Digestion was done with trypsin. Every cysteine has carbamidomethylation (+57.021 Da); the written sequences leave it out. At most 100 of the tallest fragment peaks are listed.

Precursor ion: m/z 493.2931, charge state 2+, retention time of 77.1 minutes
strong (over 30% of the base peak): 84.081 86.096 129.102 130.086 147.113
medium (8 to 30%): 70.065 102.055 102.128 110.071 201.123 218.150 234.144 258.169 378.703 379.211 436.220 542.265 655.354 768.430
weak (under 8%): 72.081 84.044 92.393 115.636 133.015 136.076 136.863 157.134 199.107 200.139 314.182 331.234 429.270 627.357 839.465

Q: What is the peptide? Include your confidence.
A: ERQQILAK - 0.95

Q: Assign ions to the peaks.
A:
Imm-L/I: 86.096
y1-H2O: 129.102
Imm-K-NH3: 84.081
y1: 147.113
y1-NH3: 130.086
y2: 218.150
b5: 655.354
b4: 542.265
b6: 768.430
a1: 102.055
y2-NH3: 201.123
a5: 627.357
b7: 839.465
Imm-E-H2O: 84.044
y2-H2O: 200.139
y3: 331.234

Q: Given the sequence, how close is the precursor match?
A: m/z (calc) = 493.2931; error = 0.0 ppm.